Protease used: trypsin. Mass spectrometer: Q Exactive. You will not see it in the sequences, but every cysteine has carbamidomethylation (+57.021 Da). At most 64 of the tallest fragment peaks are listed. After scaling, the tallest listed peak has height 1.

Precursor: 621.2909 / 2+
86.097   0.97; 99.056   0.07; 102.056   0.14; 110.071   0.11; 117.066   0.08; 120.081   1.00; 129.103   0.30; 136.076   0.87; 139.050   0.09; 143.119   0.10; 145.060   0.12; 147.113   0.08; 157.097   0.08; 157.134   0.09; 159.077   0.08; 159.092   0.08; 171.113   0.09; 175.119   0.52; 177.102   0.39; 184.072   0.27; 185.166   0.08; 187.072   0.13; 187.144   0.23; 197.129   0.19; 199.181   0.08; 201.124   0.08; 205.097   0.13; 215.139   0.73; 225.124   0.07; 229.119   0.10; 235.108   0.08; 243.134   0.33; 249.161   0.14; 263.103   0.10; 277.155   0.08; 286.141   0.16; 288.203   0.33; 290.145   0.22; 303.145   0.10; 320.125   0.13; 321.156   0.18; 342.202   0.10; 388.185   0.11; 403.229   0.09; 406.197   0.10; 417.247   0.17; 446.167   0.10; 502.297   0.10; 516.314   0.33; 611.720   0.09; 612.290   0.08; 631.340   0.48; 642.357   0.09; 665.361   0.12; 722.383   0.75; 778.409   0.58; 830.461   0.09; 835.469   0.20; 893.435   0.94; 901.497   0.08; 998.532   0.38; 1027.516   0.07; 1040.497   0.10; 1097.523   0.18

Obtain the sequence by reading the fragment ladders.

With m/z 621.2909 and charge 2+, the precursor has a neutral mass of 1240.567 Da.

y ladder, starting at 19.018 for water plus a proton, read from the C-terminus:
y1 175.119: +156.101 = R
y2 288.203: +113.084 = L/I
y3 417.247: +129.044 = E
y4 516.314: +99.067 = V
y5 631.340: +115.026 = D
y6 778.409: +147.069 = F
y7 893.435: +115.026 = D
y8 1040.497: +147.062 = F
y9 1097.523: +57.026 = G
Spacing between the final y ion and MH+: 144.05 = a gap (could be G + S, in either order)

Result: [144.05 Da]GFDFDVELR, incomplete where a mass is shown. Read L as L or I.

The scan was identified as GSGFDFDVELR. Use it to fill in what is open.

Gap 144.05 -> GS (144.053)
Peptide mass: 1240.572 Da (calculated).

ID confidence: very high, 99%
Ion assignments: 86.097 is Imm-L/I | 102.056 is Imm-E | 117.066 is a2 | 120.081 is Imm-F | 145.060 is b2 | 175.119 is y1 | 177.102 is internal GF-CO | 184.072 is b3-H2O | 201.124 is internal VE-CO | 205.097 is internal GF | 215.139 is internal EL-CO | 225.124 is internal EL-H2O | 229.119 is internal VE | 235.108 is internal FD-CO | 243.134 is internal EL | 263.103 is internal FD | 288.203 is y2 | 320.125 is internal GFD | 342.202 is internal VEL | 417.247 is y3 | 446.167 is b5-H2O | 516.314 is y4 | 612.290 is prec-H2O++ | 631.340 is y5 | 778.409 is y6 | 893.435 is y7 | 1040.497 is y8 | 1097.523 is y9